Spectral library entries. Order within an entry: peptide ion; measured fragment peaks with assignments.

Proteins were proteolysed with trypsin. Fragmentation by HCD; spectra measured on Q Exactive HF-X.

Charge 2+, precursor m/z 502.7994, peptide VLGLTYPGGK
[120.083, 0.82]
[129.104, 0.20] "y1-H2O"
[130.088, 0.08] "y1-NH3"
[133.045, 0.08]
[136.077, 0.11] "immonium Y"
[143.120, 0.15]
[147.115, 0.23] "y1"
[171.116, 0.06]
[185.167, 0.42] "a2"
[187.146, 0.03]
[197.131, 0.09]
[207.116, 0.09]
[213.163, 0.11] "b2"
[215.142, 0.18]
[225.126, 0.04]
[226.121, 0.03]
[228.137, 0.02]
[233.168, 1.00]
[242.153, 0.05]
[242.187, 0.04] "a3"
[243.137, 0.21]
[244.134, 0.04] "y3-NH3"
[246.130, 0.03]
[258.111, 0.05]
[260.200, 0.28]
[261.161, 0.37] "y3"
[270.184, 0.07] "b3"
[272.165, 0.02] "internal-GLT"
[284.201, 0.02] "internal-LGL"
[300.919, 0.03]
[325.191, 0.09]
[340.203, 0.02] "y4-H2O"
[343.204, 0.04]
[353.186, 0.06]
[356.225, 0.03]
[357.219, 0.02]
[358.213, 0.38] "y4"
[371.197, 0.10]
[373.286, 0.04]
[374.245, 0.20]
[375.241, 0.03]
[385.160, 0.07]
[390.208, 0.03]
[435.277, 0.02]
[456.287, 0.02]
[459.283, 0.02]
[484.324, 0.20] "b5"
[487.331, 0.02]
[490.259, 0.08]
[521.277, 0.06] "y5"
[544.353, 0.11]
[563.337, 0.02]
[603.344, 0.08]
[615.391, 0.19]
[622.328, 0.09] "y6"
[678.365, 0.11]
[726.424, 0.11] "b7-H2O"
[744.435, 0.47] "b7"
[763.373, 0.08]
[772.505, 0.07]
[774.417, 0.02] "y8-H2O"
[792.435, 0.29] "y8"
[857.519, 0.06]
[905.521, 0.04] "y9"
Estimated confidence: almost certain, 99%

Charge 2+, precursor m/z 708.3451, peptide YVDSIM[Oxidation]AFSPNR
[110.073, 0.05]
[120.083, 0.09] "immonium F"
[129.104, 0.12]
[130.088, 0.04]
[130.099, 0.04]
[136.078, 0.79] "immonium Y"
[143.120, 0.07]
[147.115, 0.11]
[169.136, 0.05]
[173.130, 0.04] "internal-SI-CO"
[175.121, 0.15] "y1"
[185.167, 0.59]
[187.074, 0.05]
[197.130, 0.04]
[201.126, 0.06] "internal-SI"
[203.068, 0.05] "internal-DS"
[212.106, 0.12] "internal-PN"
[213.163, 0.24]
[227.105, 0.06]
[229.121, 0.09]
[235.147, 1.00] "a2"
[263.142, 0.30] "b2"
[288.206, 0.13]
[298.144, 0.09] "internal-DSI-H2O"
[316.156, 0.05] "internal-DSI"
[325.192, 0.05]
[328.191, 0.18]
[369.190, 0.04] "y3-NH3"
[378.171, 0.15] "b3"
[386.220, 0.22] "y3"
[417.251, 0.10]
[447.193, 0.13] "b4-H2O"
[463.190, 0.04] "internal-DSIM[Oxidation]"
[465.203, 0.10] "b4"
[473.253, 0.37] "y4"
[508.271, 0.04]
[530.337, 0.08]
[550.291, 0.04]
[560.274, 0.05] "b5-H2O"
[608.352, 0.12]
[620.324, 0.24] "y5"
[644.357, 0.04]
[659.380, 0.10]
[676.357, 0.05]
[690.332, 0.04]
[691.362, 0.35] "y6"
[774.400, 0.27] "y7-CH4SO"
[788.424, 0.12]
[838.399, 0.41] "y7"
[887.497, 0.06]
[903.452, 0.15]
[951.485, 0.08] "y8"
[974.520, 0.10] "y9-CH4SO"
[975.508, 0.04]
[1017.496, 0.21]
[1018.512, 0.06]
[1019.568, 0.07]
[1038.519, 0.13] "y9"
[1088.536, 0.16]
[1089.545, 0.38] "y10-CH4SO"
[1153.546, 0.41] "y10"
[1186.526, 0.05]
[1203.565, 0.52]
[1316.654, 0.04]
Estimated confidence: almost certain, 99%

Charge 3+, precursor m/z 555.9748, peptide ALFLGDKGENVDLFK
[103.056, 0.03]
[120.083, 1.00] "immonium F"
[129.104, 0.29] "y1-H2O"
[130.067, 0.06]
[130.088, 0.07] "y1-NH3"
[147.115, 0.17] "y1"
[157.136, 0.64] "a2"
[159.094, 0.05]
[173.131, 0.02]
[185.131, 0.29] "b2"
[201.126, 0.04]
[226.122, 0.04]
[233.168, 0.31] "internal-LF-CO"
[234.148, 0.02]
[244.134, 0.03] "internal-DK"
[261.163, 0.11] "internal-LF"
[276.175, 0.02] "y2-H2O"
[283.144, 0.09]
[287.179, 0.05]
[294.185, 0.17] "y2"
[300.928, 0.03]
[332.198, 0.08] "b3"
[332.683, 0.02]
[381.219, 0.02]
[402.216, 0.03]
[407.270, 0.11] "y3"
[415.238, 0.02]
[430.215, 0.03]
[433.215, 0.02] "internal-FLGD"
[443.269, 0.02]
[487.221, 0.02]
[492.264, 0.02]
[493.267, 0.02]
[495.263, 0.04]
[522.300, 0.07] "y4"
[525.292, 0.08] "y9++"
[538.265, 0.02]
[566.302, 0.05]
[582.806, 0.04] "y10++"
[600.311, 0.02]
[602.309, 0.03] "y11-H2O++"
[602.810, 0.04] "y11-NH3++"
[611.317, 0.36] "y11++"
[621.372, 0.02] "y5"
[659.356, 0.02]
[663.355, 0.29]
[667.860, 0.28] "y12++"
[671.375, 0.03]
[732.894, 0.02]
[735.413, 0.04] "y6"
[741.395, 0.27] "y13++"
[744.380, 0.02]
[756.398, 0.02]
[810.426, 0.02]
[815.364, 0.04]
[857.463, 0.07]
[864.458, 0.02] "y7"
[921.479, 0.19] "y8"
[928.450, 0.06]
[1041.533, 0.02]
[1049.577, 0.03] "y9"
[1075.520, 0.07]
[1188.604, 0.04]
[1221.628, 0.06] "y11"
Estimated confidence: almost certain, 99%

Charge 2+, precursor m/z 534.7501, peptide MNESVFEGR
[101.073, 0.13]
[104.055, 0.90] "immonium M"
[120.082, 0.19] "immonium F"
[129.068, 0.08]
[129.104, 0.06]
[147.114, 0.05]
[158.094, 0.05] "y1-NH3"
[171.079, 0.08]
[175.121, 0.22] "y1"
[181.063, 0.08]
[198.090, 0.06]
[199.074, 0.13]
[199.183, 0.09]
[201.072, 0.29]
[216.101, 0.27]
[218.099, 0.08] "a2"
[226.085, 0.11] "internal-NE-H2O"
[229.067, 0.29] "b2-NH3"
[232.144, 0.41] "y2"
[233.128, 0.05]
[244.096, 0.19] "internal-NE"
[246.094, 0.62] "b2"
[260.199, 0.06]
[277.122, 0.06] "internal-FE"
[300.933, 0.07]
[313.118, 0.07] "internal-NES-H2O"
[319.115, 0.25]
[322.192, 0.26]
[327.134, 0.09]
[331.128, 0.05] "internal-NES"
[344.160, 0.11] "y3-NH3"
[358.112, 0.11] "b3-NH3"
[361.187, 0.22] "y3"
[375.138, 0.18] "b3"
[399.138, 0.05]
[417.149, 0.11]
[418.187, 0.17]
[418.713, 0.11]
[427.133, 0.19]
[429.185, 0.11]
[444.159, 0.08] "b4-H2O"
[445.145, 0.09] "b4-NH3"
[451.234, 0.19]
[467.221, 0.07]
[491.233, 0.06] "y4-NH3"
[508.258, 1.00] "y4"
[562.268, 0.10]
[579.295, 0.34]
[580.307, 0.06]
[607.328, 0.54] "y5"
[624.307, 0.25]
[679.348, 0.06]
[694.361, 0.95] "y6"
[726.366, 0.53]
[805.391, 0.11] "y7-H2O"
[823.405, 0.81] "y7"
[837.401, 0.12]
[839.420, 0.07]
[854.426, 0.31]
[920.423, 0.11] "y8-NH3"
[937.449, 0.52] "y8"
[948.410, 0.05]
[968.462, 0.05]
[979.428, 0.06]
Estimated confidence: almost certain, 99%